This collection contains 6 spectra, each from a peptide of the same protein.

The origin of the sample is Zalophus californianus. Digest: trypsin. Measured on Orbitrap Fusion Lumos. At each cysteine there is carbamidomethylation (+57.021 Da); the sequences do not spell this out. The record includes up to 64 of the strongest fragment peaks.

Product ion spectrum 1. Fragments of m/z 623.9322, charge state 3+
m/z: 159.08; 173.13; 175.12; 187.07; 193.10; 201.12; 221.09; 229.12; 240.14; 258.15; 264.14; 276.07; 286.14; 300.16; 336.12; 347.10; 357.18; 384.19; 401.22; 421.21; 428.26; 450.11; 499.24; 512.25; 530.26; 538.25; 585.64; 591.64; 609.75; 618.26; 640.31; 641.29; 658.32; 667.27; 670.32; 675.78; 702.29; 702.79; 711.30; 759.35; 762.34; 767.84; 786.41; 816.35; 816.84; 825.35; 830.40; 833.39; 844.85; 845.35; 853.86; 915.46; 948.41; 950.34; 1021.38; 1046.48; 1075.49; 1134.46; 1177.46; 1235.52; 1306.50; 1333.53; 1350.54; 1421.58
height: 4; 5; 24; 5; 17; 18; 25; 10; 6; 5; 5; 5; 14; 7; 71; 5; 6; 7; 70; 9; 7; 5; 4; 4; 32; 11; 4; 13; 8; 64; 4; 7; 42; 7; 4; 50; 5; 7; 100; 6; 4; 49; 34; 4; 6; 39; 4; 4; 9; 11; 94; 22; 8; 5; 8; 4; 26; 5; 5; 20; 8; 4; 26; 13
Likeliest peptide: YGDLADCCEKQEPER 99%
Marked peaks: 175.12 y1 | 401.22 y3 | 530.26 y4 | 658.32 y5 | 786.41 y6 | 915.46 y7 | 1075.49 y8 | 538.25 y8(2+) | 1235.52 y9 | 618.26 y9(2+) | 1350.54 y10 | 675.78 y10(2+) | 1421.58 y11 | 711.30 y11(2+) | 767.84 y12(2+) | 825.35 y13(2+) | 853.86 y14(2+) | 221.09 b2 | 336.12 b3 | 384.19 y3-NH3 | 512.25 y4-H2O | 640.31 y5-H2O | 641.29 y5-NH3 | 609.75 y9-NH3(2+) | 1333.53 y10-NH3 | 667.27 y10-NH3(2+) | 702.29 y11-H2O(2+) | 702.79 y11-NH3(2+) | 816.35 y13-H2O(2+) | 816.84 y13-NH3(2+) | 844.85 y14-H2O(2+) | 845.35 y14-NH3(2+) | 193.10 a2 | 159.08 int(AD-CO) | 187.07 int(AD) | 201.12 int(DL-CO) | 229.12 int(DL) | 240.14 int(EK-H2O) | 258.15 int(EK) | 276.07 int(DC) | 286.14 int(GDL) | 300.16 int(DLA) | 347.10 int(ADC) | 357.18 int(GDLA) | 450.11 int(CCE)

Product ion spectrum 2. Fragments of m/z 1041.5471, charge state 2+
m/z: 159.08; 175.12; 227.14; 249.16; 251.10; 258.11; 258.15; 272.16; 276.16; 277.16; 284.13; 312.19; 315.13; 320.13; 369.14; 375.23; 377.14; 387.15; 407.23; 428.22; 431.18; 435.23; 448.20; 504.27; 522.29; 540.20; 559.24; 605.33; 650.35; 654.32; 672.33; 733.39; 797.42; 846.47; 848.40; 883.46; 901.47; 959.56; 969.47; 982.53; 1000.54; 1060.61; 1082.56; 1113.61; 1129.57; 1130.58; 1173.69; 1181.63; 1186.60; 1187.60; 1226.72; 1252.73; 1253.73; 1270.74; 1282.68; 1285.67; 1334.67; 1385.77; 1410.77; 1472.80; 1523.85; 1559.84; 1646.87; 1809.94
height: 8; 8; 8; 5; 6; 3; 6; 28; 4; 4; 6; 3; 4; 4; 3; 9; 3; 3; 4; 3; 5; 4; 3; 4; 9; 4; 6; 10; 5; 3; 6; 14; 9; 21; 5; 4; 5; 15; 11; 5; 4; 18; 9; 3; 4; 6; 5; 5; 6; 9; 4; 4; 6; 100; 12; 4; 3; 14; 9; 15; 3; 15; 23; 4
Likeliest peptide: ATEEQLKTVIGDFGAFVEK 99%
Marked peaks: 276.16 y2 | 522.29 y4 | 650.35 y6 | 797.42 y7 | 969.47 y9 | 1082.56 y10 | 1181.63 y11 | 1282.68 y12 | 1410.77 y13 | 1523.85 y14 | 431.18 b4 | 559.24 b5 | 672.33 b6 | 901.47 b8 | 1000.54 b9 | 1113.61 b10 | 1285.67 b12 | 258.15 y2-H2O | 284.13 b3-H2O | 654.32 b6-H2O | 883.46 b8-H2O | 982.53 b9-H2O | 320.13 int(GDF) | 369.14 int(EEQ-H2O) | 387.15 int(EEQ)
Probably co-isolated: SALYSSSDPLTLLQTETVR, 2+, precursor 1041.04. Ions: 159.08 b2 | 175.12 y1 | 272.16 b3 | 435.23 b4 | 605.33 y5 | 733.39 y6 | 846.47 y7 | 959.56 y8 | 1060.61 y9 | 1173.69 y10 | 1270.74 y11 | 1385.77 y12 | 1472.80 y13 | 1559.84 y14 | 1646.87 y15 | 1809.94 y16

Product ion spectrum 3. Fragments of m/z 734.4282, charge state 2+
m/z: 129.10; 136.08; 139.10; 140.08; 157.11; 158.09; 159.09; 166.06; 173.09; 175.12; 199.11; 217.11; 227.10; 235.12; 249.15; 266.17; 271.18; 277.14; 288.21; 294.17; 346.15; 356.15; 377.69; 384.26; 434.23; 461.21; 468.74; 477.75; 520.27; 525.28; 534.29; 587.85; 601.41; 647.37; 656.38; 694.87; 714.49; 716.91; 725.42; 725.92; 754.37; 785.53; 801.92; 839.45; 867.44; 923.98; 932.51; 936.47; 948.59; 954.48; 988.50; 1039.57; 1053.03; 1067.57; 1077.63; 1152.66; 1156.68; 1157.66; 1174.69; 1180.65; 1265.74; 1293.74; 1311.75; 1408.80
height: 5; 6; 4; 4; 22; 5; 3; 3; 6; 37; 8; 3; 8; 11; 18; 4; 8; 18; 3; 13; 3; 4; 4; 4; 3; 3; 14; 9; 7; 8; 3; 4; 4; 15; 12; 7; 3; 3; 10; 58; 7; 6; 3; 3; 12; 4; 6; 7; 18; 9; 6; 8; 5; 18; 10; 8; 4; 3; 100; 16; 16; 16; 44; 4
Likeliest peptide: RHPEYAISLLLR 99%
Marked peaks: 175.12 y1 | 288.21 y2 | 601.41 y5 | 714.49 y6 | 785.53 y7 | 948.59 y8 | 1077.63 y9 | 1174.69 y10 | 587.85 y10(2+) | 1311.75 y11 | 656.38 y11(2+) | 294.17 b2 | 520.27 b4 | 754.37 b6 | 377.69 b6(2+) | 867.44 b7 | 434.23 b7(2+) | 954.48 b8 | 477.75 b8(2+) | 1067.57 b9 | 534.29 b9(2+) | 1180.65 b10 | 1293.74 b11 | 647.37 b11(2+) | 157.11 y1-H2O | 158.09 y1-NH3 | 271.18 y2-NH3 | 384.26 y3-NH3 | 1156.68 y10-H2O | 1157.66 y10-NH3 | 277.14 b2-NH3 | 936.47 b8-H2O | 468.74 b8-H2O(2+) | 525.28 b9-H2O(2+) | 266.17 a2 | 839.45 a7 | 1039.57 a9 | 1152.66 a10 | 1265.74 a11 | 725.42 parent-H2O(2+) | 725.92 parent-NH3(2+) | 199.11 int(PE-CO) | 227.10 int(PE) | 235.12 int(HP) | 461.21 int(PEYA) | 136.08 imm Y

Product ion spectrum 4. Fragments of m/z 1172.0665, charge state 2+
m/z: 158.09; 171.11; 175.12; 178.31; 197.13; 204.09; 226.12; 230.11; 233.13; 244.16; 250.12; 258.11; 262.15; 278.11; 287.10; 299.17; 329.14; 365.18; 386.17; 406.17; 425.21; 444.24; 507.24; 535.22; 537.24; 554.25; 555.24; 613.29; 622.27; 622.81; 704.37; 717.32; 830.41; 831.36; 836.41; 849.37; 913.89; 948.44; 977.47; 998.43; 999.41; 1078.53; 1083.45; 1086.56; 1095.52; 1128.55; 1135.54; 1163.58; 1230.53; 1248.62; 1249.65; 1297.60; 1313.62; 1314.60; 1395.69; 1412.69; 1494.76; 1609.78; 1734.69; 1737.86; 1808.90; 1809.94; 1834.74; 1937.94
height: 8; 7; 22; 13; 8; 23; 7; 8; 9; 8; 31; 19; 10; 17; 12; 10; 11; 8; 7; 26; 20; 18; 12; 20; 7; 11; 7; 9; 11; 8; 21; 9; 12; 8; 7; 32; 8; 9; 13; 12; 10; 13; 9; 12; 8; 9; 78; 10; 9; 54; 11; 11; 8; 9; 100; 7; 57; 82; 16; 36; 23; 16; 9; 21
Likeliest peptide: NYQEAKDVFLGTFLYEYSR 99%
Marked peaks: 175.12 y1 | 262.15 y2 | 425.21 y3 | 554.25 y4 | 717.32 y5 | 830.41 y6 | 977.47 y7 | 1078.53 y8 | 1135.54 y9 | 1248.62 y10 | 1395.69 y11 | 1494.76 y12 | 1609.78 y13 | 1737.86 y14 | 1808.90 y15 | 1937.94 y16 | 278.11 b2 | 406.17 b3 | 535.22 b4 | 849.37 b7 | 948.44 b8 | 1095.52 b9 | 158.09 y1-NH3 | 537.24 y4-NH3 | 831.36 b7-H2O | 250.12 a2 | 171.11 int(LG) | 230.11 int(QE-CO) | 258.11 int(QE) | 329.14 int(QEA)

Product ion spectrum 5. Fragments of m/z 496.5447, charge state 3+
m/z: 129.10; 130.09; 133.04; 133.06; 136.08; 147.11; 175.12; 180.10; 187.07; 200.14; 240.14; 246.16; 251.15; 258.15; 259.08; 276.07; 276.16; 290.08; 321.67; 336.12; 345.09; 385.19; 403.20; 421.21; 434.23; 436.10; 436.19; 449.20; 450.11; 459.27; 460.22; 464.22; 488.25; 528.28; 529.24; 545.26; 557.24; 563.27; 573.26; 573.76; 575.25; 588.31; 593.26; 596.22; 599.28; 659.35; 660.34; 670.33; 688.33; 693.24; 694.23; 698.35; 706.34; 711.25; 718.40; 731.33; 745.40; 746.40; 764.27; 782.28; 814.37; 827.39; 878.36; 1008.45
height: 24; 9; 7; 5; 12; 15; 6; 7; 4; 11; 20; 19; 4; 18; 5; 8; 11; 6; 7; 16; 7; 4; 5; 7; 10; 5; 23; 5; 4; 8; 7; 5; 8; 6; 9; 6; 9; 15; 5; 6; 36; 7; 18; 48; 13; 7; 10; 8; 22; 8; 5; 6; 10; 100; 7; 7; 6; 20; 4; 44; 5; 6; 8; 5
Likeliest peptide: EKYGDLADCCEK 99%
Marked peaks: 147.11 y1 | 276.16 y2 | 436.19 y3 | 596.22 y4 | 711.25 y5 | 782.28 y6 | 258.15 b2 | 421.21 b3 | 593.26 b5 | 706.34 b6 | 129.10 y1-H2O | 130.09 y1-NH3 | 693.24 y5-H2O | 764.27 y6-H2O | 240.14 b2-H2O | 403.20 b3-H2O | 460.22 b4-H2O | 575.25 b5-H2O | 688.33 b6-H2O | 187.07 int(AD) | 276.07 int(DC) | 290.08 int(CE) | 336.12 int(YGD) | 436.10 int(DCC) | 449.20 int(YGDL) | 450.11 int(CCE) | 133.04 imm C(cam) | 136.08 imm Y

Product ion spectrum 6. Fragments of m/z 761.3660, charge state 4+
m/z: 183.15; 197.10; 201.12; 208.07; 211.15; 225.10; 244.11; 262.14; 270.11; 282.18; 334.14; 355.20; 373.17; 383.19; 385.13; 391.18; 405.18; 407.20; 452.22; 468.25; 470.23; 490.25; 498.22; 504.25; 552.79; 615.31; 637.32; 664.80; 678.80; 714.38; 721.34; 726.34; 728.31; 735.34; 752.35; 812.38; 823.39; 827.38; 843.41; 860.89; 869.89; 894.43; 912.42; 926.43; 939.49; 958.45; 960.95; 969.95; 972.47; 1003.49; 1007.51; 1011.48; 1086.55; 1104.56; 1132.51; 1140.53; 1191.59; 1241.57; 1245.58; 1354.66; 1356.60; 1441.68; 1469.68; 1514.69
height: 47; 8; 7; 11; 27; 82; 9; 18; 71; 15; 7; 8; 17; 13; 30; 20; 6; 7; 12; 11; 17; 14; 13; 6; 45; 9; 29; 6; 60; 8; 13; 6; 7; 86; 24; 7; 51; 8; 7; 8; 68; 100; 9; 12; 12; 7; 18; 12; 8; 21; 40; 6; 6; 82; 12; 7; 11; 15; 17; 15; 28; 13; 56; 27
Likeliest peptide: SHCLTEVERDELPGDLSPLAADFVEDK 99%
Marked peaks: 262.14 y2 | 391.18 y3 | 490.25 y4 | 637.32 y5 | 752.35 y6 | 823.39 y7 | 894.43 y8 | 1007.51 y9 | 1104.56 y10 | 552.79 y10(2+) | 1191.59 y11 | 225.10 b2 | 385.13 b3 | 498.22 b4 | 728.31 b6 | 827.38 b7 | 1356.60 b11 | 678.80 b11(2+) | 1469.68 b12 | 735.34 b12(2+) | 812.38 b14(2+) | 869.89 b15(2+) | 926.43 b16(2+) | 969.95 b17(2+) | 373.17 y3-H2O | 1086.55 y10-H2O | 726.34 b12-H2O(2+) | 860.89 b15-H2O(2+) | 960.95 b17-H2O(2+) | 197.10 a2 | 1441.68 a12 | 183.15 int(LP-CO) | 201.12 int(LS) | 211.15 int(LP) | 270.11 int(PGD) | 282.18 int(PLA) | 334.14 int(ADF) | 383.19 int(LPGD) | 405.18 int(AADF) | 468.25 int(PLAAD) | 470.23 int(PGDLS)

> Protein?
Albumin (ALB, A0A6J2DJK1).

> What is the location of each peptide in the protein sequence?
EKYGDLADCCEK (106-117), YGDLADCCEKQEPER (108-122), SHCLTEVERDELPGDLSPLAADFVEDK (311-337), NYQEAKDVFLGTFLYEYSR (342-360), RHPEYAISLLLR (361-372), ATEEQLKTVIGDFGAFVEK (563-581).

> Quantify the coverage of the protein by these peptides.
94 out of 608 residues (15%).